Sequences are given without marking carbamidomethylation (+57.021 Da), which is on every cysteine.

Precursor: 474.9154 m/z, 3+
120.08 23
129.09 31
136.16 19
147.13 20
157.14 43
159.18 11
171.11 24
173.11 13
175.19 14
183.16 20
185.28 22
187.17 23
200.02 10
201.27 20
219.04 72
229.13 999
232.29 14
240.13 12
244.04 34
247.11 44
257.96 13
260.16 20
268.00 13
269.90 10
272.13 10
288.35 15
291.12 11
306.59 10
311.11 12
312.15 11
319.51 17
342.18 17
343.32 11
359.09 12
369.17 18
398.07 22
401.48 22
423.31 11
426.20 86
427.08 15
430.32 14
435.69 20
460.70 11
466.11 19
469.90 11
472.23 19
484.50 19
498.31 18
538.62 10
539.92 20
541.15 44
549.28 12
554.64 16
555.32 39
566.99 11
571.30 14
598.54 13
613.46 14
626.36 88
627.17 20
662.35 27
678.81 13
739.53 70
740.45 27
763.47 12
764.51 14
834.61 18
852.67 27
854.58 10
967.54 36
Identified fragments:
y3²⁺ +HGR 185.28
y4 +G 426.20
y5 +E 555.32
y6 +A 626.36
y7 +L 739.53
y9 +DL 967.54
y13²⁺ 662.35
a2 129.09
y4 isotope 427.08
y6 isotope 627.17
y7 isotope 740.45
Shortlist: {"VGDAIDLLAEGHGR": "99%"}
Theoretical neutral mass: 1421.7263 Da | Backbone bonds with an ion: 7 of 13 | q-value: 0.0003 | Observed mass: 1421.724 Da

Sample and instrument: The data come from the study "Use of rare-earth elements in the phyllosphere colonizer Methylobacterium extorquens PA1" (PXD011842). The sample was sourced from Methylorubrum extorquens PA1. The sample: strain: PA1; material: bacterial cells. Proteins were digested with trypsin. The instrument in this experiment was Orbitrap Fusion; ions were fragmented by HCD. Fragment m/z values are accurate only to about 0.5.